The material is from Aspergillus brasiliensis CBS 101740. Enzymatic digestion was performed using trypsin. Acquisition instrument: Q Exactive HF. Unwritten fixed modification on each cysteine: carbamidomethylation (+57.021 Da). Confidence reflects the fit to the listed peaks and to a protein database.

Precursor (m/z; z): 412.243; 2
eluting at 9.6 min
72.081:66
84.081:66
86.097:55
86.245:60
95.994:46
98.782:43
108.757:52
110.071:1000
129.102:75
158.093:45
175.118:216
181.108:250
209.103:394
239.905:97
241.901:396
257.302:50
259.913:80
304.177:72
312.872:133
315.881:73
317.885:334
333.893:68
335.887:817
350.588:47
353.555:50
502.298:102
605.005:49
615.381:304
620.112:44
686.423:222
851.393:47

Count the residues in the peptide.
The peptide has 7 residues.

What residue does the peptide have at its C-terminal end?
Arginine, i.e. R.

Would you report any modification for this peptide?
No.

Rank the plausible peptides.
{"HAIEVVR": "98%"}

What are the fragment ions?
72.081 is V immonium | 86.097 is L/I immonium | 110.071 is H immonium | 158.093 is y_1-NH3 | 175.118 is y_1 | 181.108 is a_2 | 209.103 is b_2 | 304.177 is b_3-H2O | 502.298 is y_4 | 615.381 is y_5 | 686.423 is y_6

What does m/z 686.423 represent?
You are looking at y_6 at m/z 686.423, which corresponds to the last 6 residues (AIEVVR), charge 1+.

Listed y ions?
y1, y4, y5 and y6.

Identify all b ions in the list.
b2.

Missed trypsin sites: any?
Missed sites: 0.